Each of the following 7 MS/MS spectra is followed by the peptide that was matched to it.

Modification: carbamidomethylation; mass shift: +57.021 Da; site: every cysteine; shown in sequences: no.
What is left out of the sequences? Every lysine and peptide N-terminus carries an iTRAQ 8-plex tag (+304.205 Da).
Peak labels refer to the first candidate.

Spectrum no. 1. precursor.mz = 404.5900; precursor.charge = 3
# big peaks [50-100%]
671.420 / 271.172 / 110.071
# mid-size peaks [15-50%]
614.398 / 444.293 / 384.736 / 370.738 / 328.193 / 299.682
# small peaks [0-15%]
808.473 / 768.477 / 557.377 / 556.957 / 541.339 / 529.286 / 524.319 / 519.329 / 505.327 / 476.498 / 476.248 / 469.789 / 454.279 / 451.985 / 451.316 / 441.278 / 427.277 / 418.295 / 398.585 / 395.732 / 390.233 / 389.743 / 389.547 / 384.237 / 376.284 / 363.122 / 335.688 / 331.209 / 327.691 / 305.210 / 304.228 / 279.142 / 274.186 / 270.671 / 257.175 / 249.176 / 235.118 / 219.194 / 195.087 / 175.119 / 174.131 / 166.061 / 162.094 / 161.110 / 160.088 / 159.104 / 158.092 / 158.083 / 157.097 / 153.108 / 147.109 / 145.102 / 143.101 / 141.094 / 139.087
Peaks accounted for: 175.119 [y1 +R], 274.186 [y2 +V], 331.209 [y3 +G], 444.293 [y4 +L], 557.377 [y5 +L], 614.398 [y6 +G], 671.420 [y7 +G], 808.473 [y8 +H], 541.339 [b2 +VH], 271.172 [b2(2+)], 299.682 [b3(2+) +G], 328.193 [b4(2+) +G], 384.736 [b5(2+) +L], 441.278 [b6(2+) +L], 469.789 [b7(2+) +G], 519.329 [b8(2+) +V], 158.092 [y1-NH3], 376.284 [a1], 398.585 [parent-H2O(3+)], 157.097 [internal GV], 195.087 [internal HG], 110.071 [immonium H], 305.210 [tag ion]
Ranked matches:
* VHGGLLGVR	99%

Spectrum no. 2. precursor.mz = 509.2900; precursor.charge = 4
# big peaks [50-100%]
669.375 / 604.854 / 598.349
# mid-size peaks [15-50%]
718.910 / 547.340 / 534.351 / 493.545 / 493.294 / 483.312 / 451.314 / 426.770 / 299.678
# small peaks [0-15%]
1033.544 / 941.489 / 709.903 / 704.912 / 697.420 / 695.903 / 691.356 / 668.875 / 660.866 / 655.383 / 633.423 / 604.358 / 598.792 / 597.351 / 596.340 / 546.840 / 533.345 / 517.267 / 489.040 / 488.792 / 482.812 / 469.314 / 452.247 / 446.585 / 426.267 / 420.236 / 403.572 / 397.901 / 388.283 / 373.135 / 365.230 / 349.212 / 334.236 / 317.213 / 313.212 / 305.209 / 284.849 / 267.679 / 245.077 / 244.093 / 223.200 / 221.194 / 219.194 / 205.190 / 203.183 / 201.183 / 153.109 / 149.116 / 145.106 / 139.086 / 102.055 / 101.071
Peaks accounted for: 451.314 [y1 +K], 598.349 [y2 +M[+15.9949]], 299.678 [y2(2+)], 697.420 [y3 +V], 349.212 [y3(2+)], 941.489 [y5 +DE], 420.236 [b1 +D], 426.770 [b2(2+) +K], 483.312 [b3(2+) +L], 547.340 [b4(2+) +Q], 604.854 [b5(2+) +D], 669.375 [b6(2+) +E], 718.910 [b7(2+) +V], 534.351 [y2-CH4SO], 267.679 [y2-CH4SO(2+)], 633.423 [y3-CH4SO], 317.213 [y3-CH4SO(2+)], 596.340 [b5-NH3(2+)], 660.866 [b6-NH3(2+)], 709.903 [b7-H2O(2+)], 493.294 [parent-CH4SO(4+)], 244.093 [internal QD], 245.077 [internal DE], 373.135 [internal QDE], 101.071 [immonium Q], 102.055 [immonium E], 305.209 [tag ion], 493.545 [parent-CH4SO(4+)+i]
Ranked matches:
* DKLQDEVM[+15.9949]K	90%

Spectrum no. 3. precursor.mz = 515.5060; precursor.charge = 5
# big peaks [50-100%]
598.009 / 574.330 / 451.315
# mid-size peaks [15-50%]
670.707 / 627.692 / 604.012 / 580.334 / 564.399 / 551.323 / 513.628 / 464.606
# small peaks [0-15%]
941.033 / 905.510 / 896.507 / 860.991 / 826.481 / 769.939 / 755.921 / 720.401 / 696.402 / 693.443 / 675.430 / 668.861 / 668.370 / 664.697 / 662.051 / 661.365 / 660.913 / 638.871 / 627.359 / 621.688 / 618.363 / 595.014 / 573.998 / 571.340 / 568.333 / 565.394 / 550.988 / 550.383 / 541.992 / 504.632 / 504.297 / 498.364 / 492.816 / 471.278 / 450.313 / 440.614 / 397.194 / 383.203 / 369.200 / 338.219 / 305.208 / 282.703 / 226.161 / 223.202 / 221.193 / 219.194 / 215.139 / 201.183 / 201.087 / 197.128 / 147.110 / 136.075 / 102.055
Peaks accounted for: 451.315 [y1 +K], 226.161 [y1(2+)], 564.399 [y2 +I], 282.703 [y2(2+)], 693.443 [y3 +E], 696.402 [b11(2+)], 464.606 [b11(3+)], 769.939 [b12(2+) +F], 513.628 [b12(3+)], 826.481 [b13(2+) +L], 551.323 [b13(3+)], 580.334 [b14(3+) +S], 905.510 [b15(2+) +A], 604.012 [b15(3+)], 941.033 [b16(2+) +A], 627.692 [b16(3+)], 670.707 [b17(3+) +E], 675.430 [y3-H2O], 338.219 [y3-H2O(2+)], 860.991 [b14-H2O(2+)], 896.507 [b15-H2O(2+)], 201.087 [internal AE], 102.055 [immonium E]
Ranked matches:
* LRPGGILAGHDFLSAAEIK	90%

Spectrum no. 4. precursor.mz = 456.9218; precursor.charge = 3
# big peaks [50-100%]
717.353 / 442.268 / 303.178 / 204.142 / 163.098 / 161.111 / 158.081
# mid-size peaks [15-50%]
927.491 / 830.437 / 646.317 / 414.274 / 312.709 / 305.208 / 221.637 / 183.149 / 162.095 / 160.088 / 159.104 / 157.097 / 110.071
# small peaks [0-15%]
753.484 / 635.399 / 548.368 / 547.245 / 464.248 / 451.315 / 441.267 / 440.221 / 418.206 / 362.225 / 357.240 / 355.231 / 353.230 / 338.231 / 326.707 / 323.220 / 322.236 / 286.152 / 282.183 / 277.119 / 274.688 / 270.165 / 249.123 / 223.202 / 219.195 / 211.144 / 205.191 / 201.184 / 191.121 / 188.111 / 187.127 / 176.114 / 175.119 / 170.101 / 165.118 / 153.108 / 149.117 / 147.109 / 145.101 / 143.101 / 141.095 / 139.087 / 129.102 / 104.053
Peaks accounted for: 175.119 [y1 +R], 303.178 [y2 +Q], 418.206 [y3 +D], 547.245 [y4 +E], 646.317 [y5 +V], 717.353 [y6 +A], 830.437 [y7 +I], 927.491 [y8 +P], 464.248 [y8(2+)], 442.268 [b1 +H], 221.637 [b1(2+)], 270.165 [b2(2+) +P], 326.707 [b3(2+) +I], 362.225 [b4(2+) +A], 286.152 [y2-NH3], 414.274 [a1], 282.183 [internal PIA], 110.071 [immonium H]
Ranked matches:
* HPIAVEDQR	99%

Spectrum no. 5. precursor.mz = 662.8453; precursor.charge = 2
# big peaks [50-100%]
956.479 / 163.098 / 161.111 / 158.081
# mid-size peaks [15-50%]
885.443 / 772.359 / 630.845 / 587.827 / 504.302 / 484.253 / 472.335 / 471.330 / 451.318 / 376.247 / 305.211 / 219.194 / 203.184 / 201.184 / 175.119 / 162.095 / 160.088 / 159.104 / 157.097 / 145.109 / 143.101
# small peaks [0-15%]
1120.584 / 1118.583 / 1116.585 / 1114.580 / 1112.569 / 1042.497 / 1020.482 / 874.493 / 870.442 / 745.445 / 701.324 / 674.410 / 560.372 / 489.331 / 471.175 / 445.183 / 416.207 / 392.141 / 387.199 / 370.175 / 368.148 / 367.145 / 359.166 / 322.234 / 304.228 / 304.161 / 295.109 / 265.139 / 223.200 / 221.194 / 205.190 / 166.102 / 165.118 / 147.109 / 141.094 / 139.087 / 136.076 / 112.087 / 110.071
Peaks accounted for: 175.119 [y1 +R], 304.161 [y2 +E], 376.247 [b1 +A], 489.331 [b2 +L], 560.372 [b3 +A], 674.410 [b4 +N], 745.445 [b5 +A], 874.493 [b6 +E], 387.199 [y3-CH4SO], 772.359 [y7-CH4SO], 885.443 [y8-CH4SO], 471.330 [b2-H2O], 630.845 [parent-CH4SO(2+)], 112.087 [immonium R-NH3], 305.211 [tag ion]
Ranked matches:
* ALANAEM[+15.9949]ER	90%

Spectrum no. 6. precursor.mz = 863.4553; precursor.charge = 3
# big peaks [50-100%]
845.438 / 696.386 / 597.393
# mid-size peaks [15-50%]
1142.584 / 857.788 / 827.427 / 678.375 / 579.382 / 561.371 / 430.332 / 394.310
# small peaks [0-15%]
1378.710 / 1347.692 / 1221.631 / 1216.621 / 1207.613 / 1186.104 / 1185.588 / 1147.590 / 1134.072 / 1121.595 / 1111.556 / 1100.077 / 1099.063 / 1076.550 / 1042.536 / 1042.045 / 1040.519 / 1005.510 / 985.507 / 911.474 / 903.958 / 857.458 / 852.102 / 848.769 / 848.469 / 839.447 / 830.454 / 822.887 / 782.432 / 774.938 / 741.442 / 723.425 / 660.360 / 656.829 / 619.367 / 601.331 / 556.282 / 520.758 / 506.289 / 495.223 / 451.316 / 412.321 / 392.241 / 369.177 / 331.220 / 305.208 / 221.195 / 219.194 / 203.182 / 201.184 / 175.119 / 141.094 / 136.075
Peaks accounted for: 175.119 [y1 +R], 331.220 [y2 +R], 774.938 [y14(2+)], 839.447 [y15(2+) +E], 903.958 [y16(2+) +E], 985.507 [y17(2+) +Y], 1042.045 [y18(2+) +L], 1099.063 [y19(2+) +N], 392.241 [b1 +S], 506.289 [b2 +N], 619.367 [b3 +L], 782.432 [b4 +Y], 911.474 [b5 +E], 1040.519 [b6 +E], 1111.556 [b7 +A], 1207.613 [b19(2+)], 1005.510 [y8-NH3], 1076.550 [y9-NH3], 1147.590 [y10-NH3], 1347.692 [y12-NH3], 830.454 [y15-H2O(2+)], 857.458 [parent-H2O(3+)], 857.788 [parent-NH3(3+)], 136.075 [immonium Y]
Ranked matches:
* SNLYEEALSIAAFSNTLERR	90%

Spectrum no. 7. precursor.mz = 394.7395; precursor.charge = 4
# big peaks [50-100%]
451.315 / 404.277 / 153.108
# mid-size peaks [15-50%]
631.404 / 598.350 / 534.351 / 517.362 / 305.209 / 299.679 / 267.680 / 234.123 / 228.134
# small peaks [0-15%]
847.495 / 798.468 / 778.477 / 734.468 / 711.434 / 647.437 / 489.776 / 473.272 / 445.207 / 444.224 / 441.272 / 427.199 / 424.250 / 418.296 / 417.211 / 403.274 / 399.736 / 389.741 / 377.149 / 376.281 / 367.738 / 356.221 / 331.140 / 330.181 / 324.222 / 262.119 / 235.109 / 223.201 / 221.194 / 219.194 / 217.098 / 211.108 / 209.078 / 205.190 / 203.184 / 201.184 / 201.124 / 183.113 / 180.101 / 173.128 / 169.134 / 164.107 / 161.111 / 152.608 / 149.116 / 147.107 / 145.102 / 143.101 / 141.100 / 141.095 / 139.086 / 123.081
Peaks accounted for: 451.315 [y1 +K], 598.350 [y2 +M[+15.9949]], 299.679 [y2(2+)], 711.434 [y3 +I], 356.221 [y3(2+)], 798.468 [y4 +S], 399.736 [y4(2+)], 473.272 [y5(2+) +F], 404.277 [b1 +V], 517.362 [b2 +L], 631.404 [b3 +N], 778.477 [b4 +F], 534.351 [y2-CH4SO], 267.680 [y2-CH4SO(2+)], 647.437 [y3-CH4SO], 324.222 [y3-CH4SO(2+)], 734.468 [y4-CH4SO], 367.738 [y4-CH4SO(2+)], 441.272 [y5-CH4SO(2+)], 847.495 [b5-H2O], 376.281 [a1], 173.128 [internal SI-CO], 183.113 [internal SI-H2O], 201.124 [internal SI], 228.134 [internal LN], 234.123 [internal NF-CO], 262.119 [internal NF], 305.209 [tag ion]
Ranked matches:
* VLNFSIM[+15.9949]K	99%

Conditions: Origin (species): Phaeodactylum tricornutum. Proteins were proteolysed with trypsin. Mass spectrometer used: LTQ Orbitrap Velos.